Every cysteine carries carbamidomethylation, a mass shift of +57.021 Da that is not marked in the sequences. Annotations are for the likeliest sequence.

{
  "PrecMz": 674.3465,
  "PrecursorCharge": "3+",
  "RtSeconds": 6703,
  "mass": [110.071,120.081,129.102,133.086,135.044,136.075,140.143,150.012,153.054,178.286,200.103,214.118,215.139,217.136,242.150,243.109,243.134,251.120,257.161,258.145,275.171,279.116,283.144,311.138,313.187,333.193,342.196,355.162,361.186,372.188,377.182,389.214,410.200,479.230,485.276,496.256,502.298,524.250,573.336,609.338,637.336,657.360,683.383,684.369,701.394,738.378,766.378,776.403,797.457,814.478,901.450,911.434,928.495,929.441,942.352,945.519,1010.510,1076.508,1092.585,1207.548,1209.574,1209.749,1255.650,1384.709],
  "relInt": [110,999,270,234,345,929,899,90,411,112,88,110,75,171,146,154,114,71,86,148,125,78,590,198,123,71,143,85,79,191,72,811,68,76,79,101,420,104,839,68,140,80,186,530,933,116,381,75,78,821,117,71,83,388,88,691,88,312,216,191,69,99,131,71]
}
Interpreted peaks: 275.171 (y2 +QK), 389.214 (y3 +N), 502.298 (y4 +L), 573.336 (y5 +A), 701.394 (y6 +Q), 814.478 (y7 +I), 945.519 (y8 +M), 1092.585 (y9 +F), 1255.650 (y10 +Y), 311.138 (b2 +YF), 524.250 (b5 +GGV), 637.336 (b6 +L), 766.378 (b7 +E), 929.441 (b8 +Y), 1076.508 (b9 +F), 1207.548 (b10 +M), 129.102 (y1-H2O), 257.161 (y2-H2O), 258.145 (y2-NH3), 372.188 (y3-NH3), 485.276 (y4-NH3), 684.369 (y6-NH3), 797.457 (y7-NH3), 928.495 (y8-NH3), 911.434 (b8-H2O), 283.144 (a2), 496.256 (a5), 609.338 (a6), 738.378 (a7), 901.450 (a8), 200.103 (int. QA), 214.118 (int. GGV), 215.139 (int. LE-CO), 242.150 (int. IQ), 243.109 (int. NQ), 243.134 (int. LE), 251.120 (int. FM-CO), 279.116 (int. FM), 313.187 (int. IQA), 361.186 (int. FGGV), 120.081 (immonium F), 136.075 (immonium Y)
Proposed peptide: YFGGVLEYFMIQALNQK
Confidence: near certain, 99%
Not ruled out: none in contention
Mods: none; Monoisotopic mass: 2020.0128 Da; Share of listed intensity explained: 77%; Source protein: Rho-related BTB domain-containing protein 3 (RHOBTB3, O94955); Location: 186-202; Order not fixed by the main ion series: Y1-F2, G3-V5, Q16-K17

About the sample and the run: Taxonomy: Homo sapiens. Conditions of this sample: strain: U2OS; material: cells; genotype: overexpression of TMEM55B-GFP; extract: GFP immunoprecipitation, gel bands. Protease used: trypsin. The spectra come from Orbitrap Fusion Lumos, and fragmentation was by HCD.